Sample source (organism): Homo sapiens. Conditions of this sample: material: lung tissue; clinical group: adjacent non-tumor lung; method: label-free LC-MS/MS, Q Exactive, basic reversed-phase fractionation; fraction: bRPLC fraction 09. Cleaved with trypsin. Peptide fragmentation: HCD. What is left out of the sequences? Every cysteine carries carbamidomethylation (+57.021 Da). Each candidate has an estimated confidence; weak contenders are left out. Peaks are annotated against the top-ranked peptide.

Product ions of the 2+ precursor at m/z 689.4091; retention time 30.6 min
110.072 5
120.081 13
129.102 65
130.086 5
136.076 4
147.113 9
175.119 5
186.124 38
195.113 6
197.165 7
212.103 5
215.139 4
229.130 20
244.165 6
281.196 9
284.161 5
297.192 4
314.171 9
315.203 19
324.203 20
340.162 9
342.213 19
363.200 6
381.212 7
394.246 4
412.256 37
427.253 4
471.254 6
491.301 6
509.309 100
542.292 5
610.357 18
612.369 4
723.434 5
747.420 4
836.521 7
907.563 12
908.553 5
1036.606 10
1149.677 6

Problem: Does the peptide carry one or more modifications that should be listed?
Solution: Yes. To be listed: carbamylation on the N-terminus.

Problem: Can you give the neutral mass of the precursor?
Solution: 1376.804 Da, found by subtracting 1.00728 from the m/z and multiplying the difference by 2.

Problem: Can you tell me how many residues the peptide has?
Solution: 13 amino acid residues.

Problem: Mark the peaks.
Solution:
  147.113 y1
  315.203 y3
  412.256 y4
  509.309 y5
  610.357 y6
  723.434 y7
  836.521 y8
  907.563 y9
  1036.606 y10
  1149.677 y11
  229.130 b2
  342.213 b3
  471.254 b4
  542.292 b5
  129.102 y1-H2O
  130.086 y1-NH3
  297.192 y3-H2O
  394.246 y4-H2O
  212.103 b2-NH3
  324.203 b3-H2O
  195.113 internal PP
  215.139 internal IT
  314.171 internal LEA
  363.200 internal PPPA
  427.253 internal LEAI

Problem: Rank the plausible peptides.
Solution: [Carbamyl]-GKLEAIITPPPAK
Confidence: 99%

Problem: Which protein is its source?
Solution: Core histone macro-H2A.1 (MACROH2A1, O75367), residues 122 to 134.

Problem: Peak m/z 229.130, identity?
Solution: The ion b2 accounts for m/z 229.130: the first 2 residues (GK), charge 1+.

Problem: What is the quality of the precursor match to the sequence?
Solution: The theoretical value, m/z 689.4087, yields a relative error of +0.6 ppm.